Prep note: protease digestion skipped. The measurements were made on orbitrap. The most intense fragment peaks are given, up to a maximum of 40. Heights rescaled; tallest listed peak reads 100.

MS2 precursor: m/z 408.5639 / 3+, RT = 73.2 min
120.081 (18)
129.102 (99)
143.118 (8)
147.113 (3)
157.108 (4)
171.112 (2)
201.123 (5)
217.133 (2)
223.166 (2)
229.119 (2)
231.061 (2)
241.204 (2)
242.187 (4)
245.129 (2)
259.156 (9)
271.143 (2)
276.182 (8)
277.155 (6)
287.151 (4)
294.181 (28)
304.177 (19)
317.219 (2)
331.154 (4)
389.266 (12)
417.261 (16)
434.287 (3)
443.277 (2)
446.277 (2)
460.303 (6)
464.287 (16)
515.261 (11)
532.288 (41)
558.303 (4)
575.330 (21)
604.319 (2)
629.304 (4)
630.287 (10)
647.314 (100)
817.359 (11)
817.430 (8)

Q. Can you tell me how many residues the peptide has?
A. It has 10 residues.

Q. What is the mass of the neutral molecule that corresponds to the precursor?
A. By the relation M = (m/z − 1.00728) × 3, M is 1222.670 Da.

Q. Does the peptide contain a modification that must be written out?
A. None to report.

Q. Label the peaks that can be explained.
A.
294.181: y2 +KF
464.287: y4 +GL
304.177: b2 +RF
417.261: b3 +L
532.288: b4 +D
647.314: b5 +D
277.155: y2-NH3
446.277: y4-H2O
287.151: b2-NH3
515.261: b4-NH3
629.304: b5-H2O
630.287: b5-NH3
276.182: a2
389.266: a3
143.118: internal LG-CO
171.112: internal LG
201.123: internal LD-CO
229.119: internal LD
231.061: internal DD
242.187: internal LK
120.081: imm. F

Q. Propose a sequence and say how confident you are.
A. RFLDDLGLKF, probability 99%

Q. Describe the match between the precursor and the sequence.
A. The calculated m/z comes out at 408.5643, for an error of -0.9 ppm.

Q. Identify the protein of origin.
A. Desmoglein-2 (DSG2, Q14126), residues 824 to 833.

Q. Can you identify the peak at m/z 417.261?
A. The peak at m/z 417.261 is assigned to b3, which represents the first 3 residues (RFL), charge 1+.